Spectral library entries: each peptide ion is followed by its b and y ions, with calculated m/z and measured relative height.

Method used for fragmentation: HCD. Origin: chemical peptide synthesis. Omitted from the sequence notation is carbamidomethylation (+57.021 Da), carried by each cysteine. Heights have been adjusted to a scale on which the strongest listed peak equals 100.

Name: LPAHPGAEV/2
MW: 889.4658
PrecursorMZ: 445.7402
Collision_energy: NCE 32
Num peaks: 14
118.0863 48 y1
211.1441 8 b2
247.1288 3 y2
287.1608 4 b6^2
318.1660 3 y3
389.1981 30 y8^2
419.2401 19 b4
472.2402 100 y5
573.3143 3 b6
609.2991 10 y6
644.3515 14 b7
680.3362 19 y7
773.3940 21 b8
777.3890 70 y8

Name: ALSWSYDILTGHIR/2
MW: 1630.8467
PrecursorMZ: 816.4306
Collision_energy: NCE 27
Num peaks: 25
175.1190 11 y1
185.1284 23 b2
272.1605 21 b3
288.2030 9 y2
425.2619 9 y3
458.2398 5 b4
482.2834 31 y4
544.2984 6 y9^2
545.2719 7 b5
583.3311 50 y5
587.8144 16 y10^2
680.8541 28 y11^2
696.4152 58 y6
724.3701 61 y12^2
780.9121 8 y13^2
809.4992 37 y7
823.3621 8 b7
924.5261 56 y8
936.4462 5 b8
1087.5895 61 y9
1174.6215 100 y10
1344.6583 3 b12
1360.7008 14 y11
1447.7328 27 y12
1457.7423 4 b13

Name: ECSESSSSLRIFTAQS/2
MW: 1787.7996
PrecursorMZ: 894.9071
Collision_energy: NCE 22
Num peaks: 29
234.1084 100 y2
290.0805 57 b2
305.1456 41 y3
377.1125 19 b3
406.1932 55 y4
506.1552 24 b4
553.2617 27 y5
593.1872 16 b5
618.7799 12 b11^2
666.3457 15 y6
692.3141 8 b12^2
742.8380 29 b13^2
778.3565 37 b14^2
822.4468 53 y7
830.3858 12 y15^2
842.3858 45 b15^2
935.5309 30 y8
967.3673 9 b9
1022.5629 46 y9
1109.5950 55 y10
1123.4684 33 b10
1196.6270 67 y11
1236.5525 61 b11
1283.6591 84 y12
1383.6208 97 b12
1412.7015 24 y13
1484.6686 69 b13
1499.7336 79 y14
1555.7057 86 b14

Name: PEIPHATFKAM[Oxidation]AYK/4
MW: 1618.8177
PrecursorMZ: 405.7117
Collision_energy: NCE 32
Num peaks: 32
147.1128 66 y1
227.1026 60 b2
243.1318 15 y6^3
287.6528 100 b5^2
310.1761 23 y2
323.1714 27 b6^2
340.1867 48 b3
341.1870 11 b9^3
364.1940 12 y6^2
364.8661 9 b10^3
373.6952 15 b7^2
381.2133 29 y3
395.2025 34 y10^3
427.5534 74 y11^3
437.2395 35 b4
437.5569 7 b12^3
437.7282 20 y7^2
465.2481 15 y12^3
488.2520 32 y8^2
508.2623 7 y13^3
511.2769 11 b9^2
523.7706 45 y9^2
528.2487 17 y4
574.2984 10 b5
599.2858 29 y5
640.8264 71 y11^2
727.3807 24 y6
737.3634 6 b13^2
746.3832 5 b7
874.4492 12 y7
975.4968 10 y8
1046.5339 13 y9

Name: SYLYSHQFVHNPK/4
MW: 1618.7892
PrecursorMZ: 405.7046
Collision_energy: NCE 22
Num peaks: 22
147.1128 1 y1
244.1656 5 y2
248.1373 2 y4^2
251.1026 17 b2
297.6715 1 y5^2
336.1788 2 y8^3
358.2085 4 y3
364.1867 2 b3
365.1894 4 y9^3
371.2057 1 y6^2
419.5439 24 y10^3
435.2350 3 y7^2
457.2386 100 y11^3
495.2674 9 y4
503.7645 10 y8^2
511.5930 9 y12^3
547.2805 64 y9^2
594.3358 3 y5
628.8122 67 y10^2
685.3542 7 y11^2
741.4042 3 y6
869.4628 3 y7

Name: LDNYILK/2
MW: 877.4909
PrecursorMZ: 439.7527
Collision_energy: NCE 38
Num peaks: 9
147.1128 100 y1
229.1183 23 b2
260.1969 62 y2
343.1612 18 b3
373.2809 29 y3
506.2245 27 b4
536.3442 11 y4
650.3872 17 y5
765.4141 48 y6